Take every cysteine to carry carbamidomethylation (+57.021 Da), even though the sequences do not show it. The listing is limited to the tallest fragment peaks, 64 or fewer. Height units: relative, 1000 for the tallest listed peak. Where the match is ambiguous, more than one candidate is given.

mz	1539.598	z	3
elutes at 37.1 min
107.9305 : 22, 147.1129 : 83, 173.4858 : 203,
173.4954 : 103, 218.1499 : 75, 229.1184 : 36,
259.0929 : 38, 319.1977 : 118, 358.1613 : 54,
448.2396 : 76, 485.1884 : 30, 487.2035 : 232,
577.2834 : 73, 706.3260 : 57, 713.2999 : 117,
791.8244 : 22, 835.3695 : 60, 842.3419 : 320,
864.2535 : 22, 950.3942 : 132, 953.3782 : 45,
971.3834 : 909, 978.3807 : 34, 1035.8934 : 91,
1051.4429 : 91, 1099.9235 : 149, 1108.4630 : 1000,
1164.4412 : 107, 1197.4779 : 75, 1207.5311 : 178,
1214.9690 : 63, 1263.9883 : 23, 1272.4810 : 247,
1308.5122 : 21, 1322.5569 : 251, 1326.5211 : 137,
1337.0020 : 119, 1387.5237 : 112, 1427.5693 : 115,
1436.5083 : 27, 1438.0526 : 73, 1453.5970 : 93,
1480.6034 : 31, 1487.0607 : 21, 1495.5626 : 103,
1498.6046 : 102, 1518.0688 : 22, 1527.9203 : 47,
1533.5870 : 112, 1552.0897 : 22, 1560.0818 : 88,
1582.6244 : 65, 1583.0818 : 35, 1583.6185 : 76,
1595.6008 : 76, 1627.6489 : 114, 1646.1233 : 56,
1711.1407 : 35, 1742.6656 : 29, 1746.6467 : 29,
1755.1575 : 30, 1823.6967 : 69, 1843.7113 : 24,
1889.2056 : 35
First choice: VEEEPEEEPEETAEDTTEDTEQDEDEEMDVGTDEEEETAK
Certainty: 99%
PTMs: none | Elemental formula: C182H274N42O96S | Theoretical neutral mass: 4615.7570 Da | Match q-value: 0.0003 | Protein: Endoplasmin (HSP90B1, P14625) | Taxon: Homo sapiens | Residues whose order the peaks leave open: V1-E2, P5-E6, P9-E10, E24-E26
Peak assignments:
147.11  y1
218.15  y2
319.20  y3
448.24  y4
577.28  y5
706.33  y6
835.37  y7
950.39  y8
1051.44  y9
1108.46  y10
1207.53  y11
1322.56  y12
1453.60  y13
791.82  y14²⁺
978.38  y17²⁺
1035.89  y18²⁺
1099.92  y19²⁺
1164.44  y20²⁺
1214.97  y21²⁺
1272.48  y22²⁺
1337.00  y23²⁺
1387.52  y24²⁺
1438.05  y25²⁺
1495.56  y26²⁺
1560.08  y27²⁺
1595.60  y28²⁺
1646.12  y29²⁺
1823.70  y32²⁺
229.12  b2
358.16  b3
487.20  b4
713.30  b6
842.34  b7
971.38  b8
1197.48  b10
1326.52  b11
1427.57  b12
1498.60  b13
1627.65  b14
1742.67  b15
1843.71  b16
1487.06  y26-NH3²⁺
953.38  b8-H2O
1308.51  b11-H2O
1480.60  b13-H2O
1533.59  p-H2O³⁺
259.09  internal EE
485.19  internal EEEP

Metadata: Taxonomy: Homo sapiens. The sample: strain: SH-SY5Y; material: conditioned culture medium (secretome); genotype: wild type; medium: serum-free RPMI. Digest: trypsin. Note that the data were acquired on Orbitrap Fusion with HCD fragmentation.